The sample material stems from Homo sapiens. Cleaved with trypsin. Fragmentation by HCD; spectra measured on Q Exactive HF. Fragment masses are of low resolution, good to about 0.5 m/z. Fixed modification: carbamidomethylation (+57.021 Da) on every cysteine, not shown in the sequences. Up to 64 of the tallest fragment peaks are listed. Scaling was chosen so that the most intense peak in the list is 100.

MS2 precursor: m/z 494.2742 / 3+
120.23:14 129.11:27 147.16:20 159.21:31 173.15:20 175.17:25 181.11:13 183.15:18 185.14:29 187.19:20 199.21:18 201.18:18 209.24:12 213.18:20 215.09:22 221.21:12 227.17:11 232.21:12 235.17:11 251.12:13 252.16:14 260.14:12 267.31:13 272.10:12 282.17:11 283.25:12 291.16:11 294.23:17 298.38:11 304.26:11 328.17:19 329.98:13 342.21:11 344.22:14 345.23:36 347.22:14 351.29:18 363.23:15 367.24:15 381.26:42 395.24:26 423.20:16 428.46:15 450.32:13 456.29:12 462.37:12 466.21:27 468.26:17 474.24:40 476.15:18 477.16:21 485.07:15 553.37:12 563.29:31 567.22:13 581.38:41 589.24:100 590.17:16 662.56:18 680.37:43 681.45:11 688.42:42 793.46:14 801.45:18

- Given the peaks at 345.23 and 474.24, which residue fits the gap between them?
  Spacing 129.01 -> glutamate (E), residue mass 129.04.

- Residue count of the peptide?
  Its length is 14 residues.

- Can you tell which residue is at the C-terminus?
  R, that is, arginine.

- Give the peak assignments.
  y1 +R (175.17), y2 +G (232.21), y3 +L (345.23), y4 +E (474.24), y5 +D (589.24), y6 +V (688.42), y7 +L (801.45), b2 +AT (173.15), b4 +AH (381.26), b5 +S (468.26), b6 +L (581.38), b6(2+) (291.16), b7 +V (680.37), b8 +L (793.46), y4-18 (456.29), b4-18 (363.23), b6-18 (563.29), a6 (553.37), y5 13C (590.17), b7 13C (681.45)

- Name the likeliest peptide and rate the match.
  1. ATAHSLVLVDELGR (0.99)

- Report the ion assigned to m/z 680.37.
  Assignment for m/z 680.37: b7, i.e. the first 7 residues (ATAHSLV), charge 1+.

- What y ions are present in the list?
  y1, y2, y3, y4, y5, y6 and y7.